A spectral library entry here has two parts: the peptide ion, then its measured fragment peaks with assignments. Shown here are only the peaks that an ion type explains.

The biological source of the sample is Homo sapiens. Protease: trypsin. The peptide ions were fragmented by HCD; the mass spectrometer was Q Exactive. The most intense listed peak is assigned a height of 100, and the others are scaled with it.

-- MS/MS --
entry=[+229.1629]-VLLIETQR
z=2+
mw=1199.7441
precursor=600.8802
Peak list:
158.092 (8%) (y1-NH3)
175.119 (42%) (y1)
199.180 (6%) (internal LL-CO)
227.175 (6%) (internal LL)
230.114 (6%) (internal TQ)
230.170 (100%) (intact tag)
286.151 (7%) (y2-NH3)
301.244 (26%) (a1)
329.239 (36%) (b1)
387.198 (6%) (y3-NH3)
404.225 (20%) (y3)
414.327 (3%) (a2)
442.323 (32%) (b2)
533.268 (5%) (y4)
555.407 (50%) (b3)
646.353 (8%) (y5)
668.490 (24%) (b4)
759.436 (17%) (y6)
769.541 (3%) (a5)
797.534 (24%) (b5)
872.519 (31%) (y7)
880.571 (3%) (b6-H2O)
898.578 (8%) (b6)
Chance of being right: 0.99

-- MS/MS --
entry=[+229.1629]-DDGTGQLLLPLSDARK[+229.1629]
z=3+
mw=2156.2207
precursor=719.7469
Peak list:
183.149 (8%) (internal LP-CO)
186.087 (9%) (internal GQ)
211.144 (4%) (internal LP)
228.146 (4%) (internal AR)
230.170 (48%) (intact tag)
302.211 (61%) (y3 2+)
345.197 (17%) (b1)
376.276 (25%) (y1)
460.224 (37%) (b2)
499.796 (7%) (y7-NH3 2+)
508.309 (28%) (y7 2+)
517.246 (8%) (b3)
564.850 (8%) (y8 2+)
586.388 (10%) (y3-NH3)
590.299 (5%) (a4)
600.282 (5%) (b4-H2O)
603.415 (34%) (y3)
618.294 (23%) (b4)
621.393 (4%) (y9 2+)
640.341 (5%) (internal PLSDAR)
675.315 (17%) (b5)
714.078 (7%) (precursor-NH3 3+)
775.376 (12%) (a6)
788.446 (11%) (y5-NH3)
803.374 (100%) (b6)
805.473 (9%) (y5)
849.509 (5%) (y14 2+)
850.011 (7%) (y14 2+ iso1)
888.461 (10%) (a7)
916.457 (53%) (b7)
918.558 (6%) (y6)
997.603 (6%) (y7-H2O)
998.585 (23%) (y7-NH3)
1015.610 (68%) (y7)
1029.542 (36%) (b8)
1111.670 (5%) (y8-NH3)
1128.695 (17%) (y8)
1142.625 (18%) (b9)
1241.777 (11%) (y9)
1354.864 (4%) (y10)
1355.865 (5%) (y10 iso1)
1554.832 (4%) (b13)
Chance of being right: 0.99

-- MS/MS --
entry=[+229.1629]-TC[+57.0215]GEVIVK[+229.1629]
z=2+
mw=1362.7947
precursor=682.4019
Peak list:
133.043 (2%) (imm. C(cam))
230.170 (100%) (intact tag)
303.223 (4%) (a1)
331.218 (13%) (b1)
376.276 (55%) (y1)
463.254 (4%) (a2)
475.344 (23%) (y2)
491.249 (9%) (b2)
520.278 (2%) (a3)
548.269 (2%) (b3)
588.430 (14%) (y3)
649.319 (5%) (a4)
673.400 (4%) (precursor-H2O 2+)
677.312 (26%) (b4)
687.500 (8%) (y4)
748.385 (4%) (a5)
776.382 (29%) (b5)
873.563 (4%) (y6)
889.465 (28%) (b6)
988.534 (9%) (b7)
1033.591 (4%) (y7)
Chance of being right: 0.99